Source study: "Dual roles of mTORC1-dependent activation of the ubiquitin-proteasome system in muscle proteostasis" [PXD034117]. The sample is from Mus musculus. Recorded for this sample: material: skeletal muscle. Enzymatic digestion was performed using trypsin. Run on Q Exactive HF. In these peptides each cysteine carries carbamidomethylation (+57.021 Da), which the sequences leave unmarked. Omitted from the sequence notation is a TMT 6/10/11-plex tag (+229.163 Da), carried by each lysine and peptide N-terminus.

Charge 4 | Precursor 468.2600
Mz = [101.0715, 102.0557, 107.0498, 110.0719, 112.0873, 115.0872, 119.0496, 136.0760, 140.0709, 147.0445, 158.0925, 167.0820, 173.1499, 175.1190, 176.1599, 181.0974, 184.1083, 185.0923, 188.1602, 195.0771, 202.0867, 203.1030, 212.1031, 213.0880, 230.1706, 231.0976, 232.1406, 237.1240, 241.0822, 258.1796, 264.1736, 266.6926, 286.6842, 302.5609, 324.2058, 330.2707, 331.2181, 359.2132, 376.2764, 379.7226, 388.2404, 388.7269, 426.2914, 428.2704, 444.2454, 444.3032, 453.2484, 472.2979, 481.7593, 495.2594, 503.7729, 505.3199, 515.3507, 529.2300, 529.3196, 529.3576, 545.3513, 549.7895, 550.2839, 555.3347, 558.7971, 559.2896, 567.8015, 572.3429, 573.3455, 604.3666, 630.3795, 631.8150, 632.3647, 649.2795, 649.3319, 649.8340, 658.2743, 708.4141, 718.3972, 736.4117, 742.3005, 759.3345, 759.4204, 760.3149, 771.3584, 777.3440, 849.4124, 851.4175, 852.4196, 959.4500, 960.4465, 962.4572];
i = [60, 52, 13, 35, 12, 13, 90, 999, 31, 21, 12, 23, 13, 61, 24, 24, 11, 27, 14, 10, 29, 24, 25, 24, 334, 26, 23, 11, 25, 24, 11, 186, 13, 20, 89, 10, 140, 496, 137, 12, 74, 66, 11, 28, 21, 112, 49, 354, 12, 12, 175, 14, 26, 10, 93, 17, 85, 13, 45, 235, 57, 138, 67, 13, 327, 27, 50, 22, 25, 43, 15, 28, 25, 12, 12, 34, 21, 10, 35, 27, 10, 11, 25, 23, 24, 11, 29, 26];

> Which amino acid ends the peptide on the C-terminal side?
Residue: lysine (K).

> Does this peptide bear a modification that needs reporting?
No.

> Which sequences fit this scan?
ELTYQTEEDRK (prob. 90%)

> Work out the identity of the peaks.
376.2764 [y1]; 266.6926 [y2(2+)]; 324.2058 [y3(2+)]; 388.7269 [y4(2+)]; 453.2484 [y5(2+)]; 503.7729 [y6(2+)]; 567.8015 [y7(2+)]; 649.3319 [y8(2+)]; 359.2132 [b1]; 472.2979 [b2]; 573.3455 [b3]; 736.4117 [b4]; 515.3507 [y2-17]; 258.1796 [y2-17(2+)]; 630.3795 [y3-17]; 759.4204 [y4-17]; 379.7226 [y4-18(2+)]; 444.2454 [y5-18(2+)]; 495.2594 [y6-17(2+)]; 558.7971 [y7-18(2+)]; 559.2896 [y7-17(2+)]; 555.3347 [b3-18]; 718.3972 [b4-18]; 331.2181 [a1]; 444.3032 [a2]; 545.3513 [a3]; 708.4141 [a4]; 203.1030 [internal TE-28]; 213.0880 [internal TE-18]; 231.0976 [internal TE]; 101.0715 [Imm-Q]; 102.0557 [Imm-E]; 112.0873 [Imm-R-17]; 136.0760 [Imm-Y]; 230.1706 [whole tag]

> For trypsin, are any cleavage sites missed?
The missed-cleavage count is 1, with no cut after R10.

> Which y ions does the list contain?
y1, y2, y3, y4, y5, y6, y7 and y8.